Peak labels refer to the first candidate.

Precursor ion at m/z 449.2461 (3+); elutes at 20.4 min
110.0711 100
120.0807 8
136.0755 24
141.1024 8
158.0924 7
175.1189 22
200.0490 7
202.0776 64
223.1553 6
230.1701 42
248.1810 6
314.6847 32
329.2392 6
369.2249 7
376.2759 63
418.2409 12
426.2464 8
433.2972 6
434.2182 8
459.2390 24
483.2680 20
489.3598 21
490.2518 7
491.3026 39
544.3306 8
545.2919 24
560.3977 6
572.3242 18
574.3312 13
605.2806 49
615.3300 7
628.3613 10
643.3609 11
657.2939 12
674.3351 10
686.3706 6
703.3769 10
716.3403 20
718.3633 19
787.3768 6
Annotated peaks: 230.1701 cleaved tag; 459.2390 b_2; 175.1189 y_1; 572.3242 b_3; 574.3312 y_6; 418.2409 y_4; 643.3609 b_4; 703.3769 y_7; 544.3306 a_3; 158.0924 y_1-NH3
Best candidate: [TMT6plex]-DNIAEGVATAR [confident, 99%]
Formula: C53[13C]4H97N16[15N]O20
Calculated monoisotopic mass: 1344.7200 Da
Mass error: -2.6 ppm
Matched intensity: 21%
Protein match: DUF937 domain-containing protein (EU348_08315, A0A411DLC9)
Residues: 189-199
Neutral mass: 1344.716 Da

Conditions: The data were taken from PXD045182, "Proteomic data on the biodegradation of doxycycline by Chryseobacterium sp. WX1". Sample origin: Chryseobacterium sp. P567. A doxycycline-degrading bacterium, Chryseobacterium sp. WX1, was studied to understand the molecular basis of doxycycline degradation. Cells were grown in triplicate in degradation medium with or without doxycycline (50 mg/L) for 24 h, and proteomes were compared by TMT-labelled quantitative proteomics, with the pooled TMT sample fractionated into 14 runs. The sample: strain: WX1; material: cells; time: 24 h; medium: doxycycline degradation medium. Proteins were digested with trypsin. Instrument: Orbitrap Exploris 480 (fragmentation by HCD).